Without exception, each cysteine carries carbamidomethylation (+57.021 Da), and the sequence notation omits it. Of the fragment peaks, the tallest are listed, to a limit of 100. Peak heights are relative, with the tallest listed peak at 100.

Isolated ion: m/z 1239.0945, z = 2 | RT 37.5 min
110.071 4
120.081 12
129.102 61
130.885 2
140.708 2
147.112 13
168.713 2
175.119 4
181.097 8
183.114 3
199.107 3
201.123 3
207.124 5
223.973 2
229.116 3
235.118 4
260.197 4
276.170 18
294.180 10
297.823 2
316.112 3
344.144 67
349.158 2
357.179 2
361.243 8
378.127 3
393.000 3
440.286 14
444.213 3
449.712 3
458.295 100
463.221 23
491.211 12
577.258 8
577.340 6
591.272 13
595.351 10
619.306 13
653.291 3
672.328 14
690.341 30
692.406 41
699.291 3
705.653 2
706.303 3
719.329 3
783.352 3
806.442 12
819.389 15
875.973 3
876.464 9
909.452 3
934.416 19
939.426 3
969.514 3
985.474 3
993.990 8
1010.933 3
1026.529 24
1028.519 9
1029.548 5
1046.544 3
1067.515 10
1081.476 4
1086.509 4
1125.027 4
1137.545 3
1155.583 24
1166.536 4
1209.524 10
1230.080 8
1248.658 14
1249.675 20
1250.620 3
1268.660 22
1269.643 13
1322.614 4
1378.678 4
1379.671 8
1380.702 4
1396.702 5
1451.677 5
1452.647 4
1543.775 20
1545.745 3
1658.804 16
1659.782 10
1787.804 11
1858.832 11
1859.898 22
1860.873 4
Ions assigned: 110.071 -> imm H, 120.081 -> imm F, 129.102 -> y1-H2O, 147.112 -> y1, 181.097 -> int PT-H2O, 199.107 -> int PT, 201.123 -> a2, 207.124 -> int PH-CO, 229.116 -> b2, 235.118 -> int PH, 260.197 -> y2, 276.170 -> int FK, 316.112 -> int AED, 344.144 -> b3, 349.158 -> int NPH, 361.243 -> y3, 378.127 -> int DDF, 440.286 -> y4-H2O, 458.295 -> y4, 491.211 -> b4, 577.340 -> y5-H2O, 595.351 -> y5, 619.306 -> b5, 653.291 -> b11-NH3 2+, 672.328 -> b6-H2O, 690.341 -> b6, 692.406 -> y6, 806.442 -> y7, 819.389 -> b7, 934.416 -> b8, 969.514 -> y8, 985.474 -> y17-NH3 2+, 993.990 -> y17 2+, 1026.529 -> y9, 1067.515 -> y18 2+, 1081.476 -> b9, 1125.027 -> y19 2+, 1137.545 -> y10-H2O, 1155.583 -> y10, 1209.524 -> b10, 1230.080 -> p-H2O 2+, 1268.660 -> y11, 1322.614 -> b11, 1378.678 -> y12-H2O, 1379.671 -> y12-NH3, 1396.702 -> y12, 1451.677 -> b12, 1543.775 -> y13, 1658.804 -> y14
Candidates, best first:
- IDDFKAEDFQIEGYNPHPTIK, 99%
Modified residues: none
Monoisotopic mass: 2476.1911 Da
Precursor error: -6.7 ppm
Explained intensity: 73%
Protein match: Thymidylate synthase (TYMS, P04818)
Protein positions: 288-308
Species: Homo sapiens
Measured neutral mass: 2476.174 Da

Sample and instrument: The sample was obtained from Homo sapiens. Sample details: run type: fraction series; strain: MHCC97H; material: cells; health: hepatocellular carcinoma; method: Q Exactive, data-dependent LC-MS/MS. The data were collected using HCD fragmentation.